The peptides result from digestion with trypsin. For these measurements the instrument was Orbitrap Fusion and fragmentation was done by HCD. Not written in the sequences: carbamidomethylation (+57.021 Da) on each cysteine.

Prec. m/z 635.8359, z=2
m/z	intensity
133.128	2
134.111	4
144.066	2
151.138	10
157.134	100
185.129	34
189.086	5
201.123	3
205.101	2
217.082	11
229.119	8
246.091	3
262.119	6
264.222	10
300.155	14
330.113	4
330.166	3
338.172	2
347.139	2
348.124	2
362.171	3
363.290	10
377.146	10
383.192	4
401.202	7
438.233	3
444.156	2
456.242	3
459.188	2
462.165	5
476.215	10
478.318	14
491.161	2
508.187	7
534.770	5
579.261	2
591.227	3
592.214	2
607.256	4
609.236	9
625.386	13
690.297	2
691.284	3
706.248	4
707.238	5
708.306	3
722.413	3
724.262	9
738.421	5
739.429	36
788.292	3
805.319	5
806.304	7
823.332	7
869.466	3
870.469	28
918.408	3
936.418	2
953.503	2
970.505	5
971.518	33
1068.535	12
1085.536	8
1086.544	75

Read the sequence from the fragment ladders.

From precursor m/z 635.8359 and charge 2+, the neutral mass comes to 1269.657 Da.

The y ladder begins at 19.018 (water plus a proton) and is read from the C-terminus:
y1 151.138: +132.120 = K(+4.03)
y2 264.222: +113.084 = L/I
y3 363.290: +99.068 = V
y4 478.318: +115.028 = D
y5 625.386: +147.068 = F
y6 739.429: +114.043 = N
y7 870.469: +131.040 = M
y8 971.518: +101.049 = T
y9 1086.544: +115.026 = D
Gap between the last y ion and the whole peptide (MH+): 184.12 = a mass that would fit A + L/I

b ions read from the N-terminal end; the starting point is a proton (1.007):
b2 185.129: +184.122 = a mass that would fit A + L/I
b3 300.155: +115.026 = D
b4 401.202: +101.047 = T

Partial sequence: [184.122]DTMNFDVLK(+4). L = Leu or Ile.

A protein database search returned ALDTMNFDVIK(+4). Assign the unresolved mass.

- AL: calculated 184.121, observed 184.122
Peptide mass: 1269.658 Da (calculated).

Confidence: 99%
Annotated peaks:
- 157.13: a2+
- 1086.54: y9+
- 739.43: y6+
- 185.13: b2+
- 971.52: y8+
- 870.47: y7+
- 300.16: b3+
- 478.32: y4+
- 625.39: y5+
- 1068.54: y9-H2O+
- 217.08: internal-DT
- 264.22: y2+
- 476.22: internal-NFDV
- 151.14: y1+
- 363.29: y3+
- 377.15: internal-NFD
- 229.12: internal-LD
- 401.20: b4+
- 508.19: internal-MNFD
- 262.12: internal-NF
- 534.77: y9-H2O++
- 462.17: internal-DTMN
- 189.09: internal-DT-CO
- 134.11: y1-NH3+
- 330.11: internal-DTM-H2O
- 383.19: b4-H2O+
- 362.17: internal-FDV
- 246.09: internal-MN
- 330.17: internal-LDT
- 201.12: internal-LD-CO
- 133.13: y1-H2O+
- 347.14: internal-TMN
- 348.12: internal-DTM
- 953.50: y8-H2O+